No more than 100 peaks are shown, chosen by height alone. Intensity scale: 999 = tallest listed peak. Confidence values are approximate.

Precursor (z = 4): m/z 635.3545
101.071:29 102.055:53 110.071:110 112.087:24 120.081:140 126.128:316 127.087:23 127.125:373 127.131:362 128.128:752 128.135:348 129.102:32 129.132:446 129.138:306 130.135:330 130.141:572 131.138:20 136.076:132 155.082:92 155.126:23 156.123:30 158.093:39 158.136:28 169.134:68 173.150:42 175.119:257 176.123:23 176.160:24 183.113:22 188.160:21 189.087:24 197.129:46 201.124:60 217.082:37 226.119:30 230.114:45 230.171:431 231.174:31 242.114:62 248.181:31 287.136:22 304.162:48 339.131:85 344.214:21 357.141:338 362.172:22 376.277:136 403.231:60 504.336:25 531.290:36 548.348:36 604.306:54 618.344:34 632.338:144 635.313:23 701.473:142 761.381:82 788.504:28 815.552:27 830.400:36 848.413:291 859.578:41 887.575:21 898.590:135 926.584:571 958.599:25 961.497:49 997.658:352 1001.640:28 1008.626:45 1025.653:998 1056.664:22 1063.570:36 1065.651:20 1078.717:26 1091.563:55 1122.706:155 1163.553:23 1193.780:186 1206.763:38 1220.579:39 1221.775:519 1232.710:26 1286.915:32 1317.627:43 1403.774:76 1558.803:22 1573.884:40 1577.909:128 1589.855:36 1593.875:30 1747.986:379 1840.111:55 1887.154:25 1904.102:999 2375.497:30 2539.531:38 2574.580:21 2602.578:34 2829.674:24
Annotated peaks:
175.119	y1
304.162	y2
403.231	y3
531.290	y4
632.338	y5
761.381	y6
848.413	y7
961.497	y8
1163.553	y10
1220.579	y11
1317.627	y12
344.214	b1
701.473	b2
926.584	b4
1025.653	b5
1122.706	b6
1221.775	b7
1577.909	b11
158.093	y1-NH3
287.136	y2-NH3
830.400	y7-H2O
1008.626	b5-NH3
898.590	a4
997.658	a5
1193.780	a7
127.087	internal PG-CO
155.082	internal PG
169.134	internal VP-CO
183.113	internal IS-H2O
189.087	internal SE-CO
197.129	internal VP
201.124	internal IS
217.082	internal SE
226.119	internal PQ
230.114	internal TQ
242.114	internal PGS
357.141	internal PGSD
101.071	immonium Q
102.055	immonium E
112.087	immonium R-NH3
230.171	cleaved tag
126.128	tag reporter
127.125	tag reporter
127.131	tag reporter
128.128	tag reporter
128.135	tag reporter
129.132	tag reporter
129.138	tag reporter
130.135	tag reporter
130.141	tag reporter
131.138	tag reporter
176.123	y1 isotope
231.174	cleaved tag isotope
Suggested sequence: (tmt)-NK(tmt)PQVPVPGSDISETQVER (0.99)
Elemental formula: C104[13C]8H186N28[15N]2O36
Matched intensity: 75%
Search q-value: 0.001

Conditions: Origin (species): Homo sapiens. Sample conditions: strain: iPSC line with NKX2-1 GFP and SFTPC tdTomato reporters; material: iPSC-derived alveolar epithelial type 2 cells; genotype: doxycycline-inducible KRAS G12D in AAVS1; extract: whole proteome; tmt mix: doxycycline vs vehicle. enzyme=trypsin. Recorded on Q Exactive HF-X. Fragments with a clear isotope pattern were recalculated as singly charged ions.